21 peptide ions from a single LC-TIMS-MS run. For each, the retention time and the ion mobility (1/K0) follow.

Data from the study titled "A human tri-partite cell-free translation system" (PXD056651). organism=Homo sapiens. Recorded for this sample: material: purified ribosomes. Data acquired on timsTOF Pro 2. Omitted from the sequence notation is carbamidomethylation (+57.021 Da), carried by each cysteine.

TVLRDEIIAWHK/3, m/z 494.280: 55.0 min, 1/K0 0.792
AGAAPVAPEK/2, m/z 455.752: 16.8 min, 1/K0 0.770
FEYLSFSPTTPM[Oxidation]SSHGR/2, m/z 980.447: 84.9 min, 1/K0 1.180
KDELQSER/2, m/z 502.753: 8.9 min, 1/K0 0.818
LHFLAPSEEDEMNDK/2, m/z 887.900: 53.3 min, 1/K0 1.064
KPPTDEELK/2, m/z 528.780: 13.7 min, 1/K0 0.854
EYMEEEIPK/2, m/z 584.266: 44.7 min, 1/K0 0.913
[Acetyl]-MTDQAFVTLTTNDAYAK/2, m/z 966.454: 97.6 min, 1/K0 1.218
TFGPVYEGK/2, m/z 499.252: 39.7 min, 1/K0 0.820
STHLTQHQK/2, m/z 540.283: 2.8 min, 1/K0 0.847
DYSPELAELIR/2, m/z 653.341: 85.6 min, 1/K0 0.939
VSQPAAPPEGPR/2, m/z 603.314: 26.1 min, 1/K0 0.898
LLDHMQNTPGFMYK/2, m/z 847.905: 62.1 min, 1/K0 1.089
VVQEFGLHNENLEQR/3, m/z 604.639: 47.4 min, 1/K0 0.855
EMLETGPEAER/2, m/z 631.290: 32.5 min, 1/K0 0.916
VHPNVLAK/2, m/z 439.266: 16.7 min, 1/K0 0.839
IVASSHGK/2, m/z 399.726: 6.5 min, 1/K0 0.772
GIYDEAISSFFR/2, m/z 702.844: 100.8 min, 1/K0 0.962
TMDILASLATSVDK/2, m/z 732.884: 98.0 min, 1/K0 1.008
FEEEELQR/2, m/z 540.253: 29.9 min, 1/K0 0.865
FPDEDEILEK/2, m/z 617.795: 60.6 min, 1/K0 0.909